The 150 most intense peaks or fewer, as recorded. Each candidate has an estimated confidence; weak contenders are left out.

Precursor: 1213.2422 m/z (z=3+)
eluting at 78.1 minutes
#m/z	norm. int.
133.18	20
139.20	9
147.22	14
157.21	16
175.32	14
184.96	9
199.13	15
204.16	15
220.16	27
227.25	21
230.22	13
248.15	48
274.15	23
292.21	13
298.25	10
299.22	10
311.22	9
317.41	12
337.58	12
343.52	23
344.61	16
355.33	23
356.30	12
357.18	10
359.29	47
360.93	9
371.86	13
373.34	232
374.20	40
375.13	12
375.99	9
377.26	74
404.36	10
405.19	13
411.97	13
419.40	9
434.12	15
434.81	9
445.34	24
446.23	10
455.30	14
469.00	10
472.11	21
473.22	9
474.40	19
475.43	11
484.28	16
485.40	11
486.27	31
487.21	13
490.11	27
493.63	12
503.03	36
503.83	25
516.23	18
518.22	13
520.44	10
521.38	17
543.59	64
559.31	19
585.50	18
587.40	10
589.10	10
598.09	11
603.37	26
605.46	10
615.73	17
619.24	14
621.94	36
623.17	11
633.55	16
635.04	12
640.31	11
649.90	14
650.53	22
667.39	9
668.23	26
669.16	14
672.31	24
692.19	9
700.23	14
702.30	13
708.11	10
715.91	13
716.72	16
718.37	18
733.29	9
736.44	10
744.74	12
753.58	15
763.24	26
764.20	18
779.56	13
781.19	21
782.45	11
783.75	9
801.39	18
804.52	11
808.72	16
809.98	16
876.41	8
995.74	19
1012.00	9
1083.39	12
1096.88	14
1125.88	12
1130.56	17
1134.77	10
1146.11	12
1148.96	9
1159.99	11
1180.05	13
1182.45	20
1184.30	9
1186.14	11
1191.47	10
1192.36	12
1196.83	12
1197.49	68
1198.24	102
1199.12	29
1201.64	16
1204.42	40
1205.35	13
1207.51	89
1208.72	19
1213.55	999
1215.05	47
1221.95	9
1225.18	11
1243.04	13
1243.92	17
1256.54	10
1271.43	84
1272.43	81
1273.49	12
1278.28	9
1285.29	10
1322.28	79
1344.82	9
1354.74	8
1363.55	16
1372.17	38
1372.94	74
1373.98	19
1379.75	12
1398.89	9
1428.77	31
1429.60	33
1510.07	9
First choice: C[Carbamidomethyl]SEGSFLLTTFPRPVTVEPMDQLDDEEGLPEK as its M+1 isotope
Reliability: favoured, 70%
Close rivals: C[Carbamidomethyl]SEGSFLLTTFPRPVTVEPMDQ[Deamidated]LDDEEGLPEK [outside chance, 20%]
Protein match: Non-POU domain-containing octamer-binding protein (Nono, Q99K48)
Taxon: Mus musculus
Observed mass: 3636.705 Da (M+1 peak)
What each peak is, assuming the first:
mz,ion
147.22,y1
373.34,y3
486.27,y4
543.59,y5
672.31,y6
801.39,y7
1197.49,y21²⁺
1271.43,y22²⁺
1372.17,y24²⁺
1428.77,y25²⁺
248.15,b2
377.26,b3
434.12,b4
521.38,b5
668.23,b6
781.19,b7
995.74,b9
355.33,y3-H2O
359.29,b3-H2O
133.18,a1
220.16,a2
374.20,y3 iso1
487.21,y4 iso1
669.16,b6 iso1

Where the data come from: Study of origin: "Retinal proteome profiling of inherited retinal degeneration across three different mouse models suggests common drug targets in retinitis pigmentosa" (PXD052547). The sample under study is from Mus musculus. Enzyme used for proteolysis: trypsin. Fragment spectra were generated by HCD and measured on Orbitrap Fusion Lumos. MS2 resolution: low (0.5 m/z tolerance).